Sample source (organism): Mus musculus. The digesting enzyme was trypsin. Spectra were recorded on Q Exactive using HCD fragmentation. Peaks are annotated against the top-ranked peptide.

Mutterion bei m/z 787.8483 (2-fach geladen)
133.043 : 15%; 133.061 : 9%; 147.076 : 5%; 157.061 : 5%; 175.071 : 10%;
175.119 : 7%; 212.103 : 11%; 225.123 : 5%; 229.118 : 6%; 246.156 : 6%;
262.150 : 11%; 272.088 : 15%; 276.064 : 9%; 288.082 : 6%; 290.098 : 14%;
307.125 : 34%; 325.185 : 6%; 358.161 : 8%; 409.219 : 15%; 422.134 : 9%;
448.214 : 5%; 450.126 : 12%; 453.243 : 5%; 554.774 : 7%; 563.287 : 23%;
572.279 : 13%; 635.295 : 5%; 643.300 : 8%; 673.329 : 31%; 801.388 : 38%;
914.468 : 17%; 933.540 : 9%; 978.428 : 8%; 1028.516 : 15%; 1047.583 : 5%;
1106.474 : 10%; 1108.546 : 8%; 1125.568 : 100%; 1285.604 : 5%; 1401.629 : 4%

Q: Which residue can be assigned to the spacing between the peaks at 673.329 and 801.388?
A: The spacing comes out at 128.059. That corresponds to glutamine (Q), residue mass 128.059.

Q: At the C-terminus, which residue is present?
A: R, that is, arginine.

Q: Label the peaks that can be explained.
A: {"175.119": "y1", "262.150": "y2", "409.219": "y3", "572.279": "y4", "673.329": "y5", "801.388": "y6", "914.468": "y7", "1028.516": "y8", "1125.568": "y9", "563.287": "y9++", "1285.604": "y10", "643.300": "y10++", "175.071": "b2", "290.098": "b3", "450.126": "b4", "1108.546": "y9-NH3", "554.774": "y9-NH3++", "157.061": "b2-H2O", "272.088": "b3-H2O", "147.076": "a2", "422.134": "a4", "212.103": "int. PN", "276.064": "int. DC(cam)", "325.185": "int. PNL", "453.243": "int. PNLQ", "133.043": "Imm-C(cam)"}

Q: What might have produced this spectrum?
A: SSDC(cam)PNLQTYFSR
Certainty: 0.99
Other candidates: none close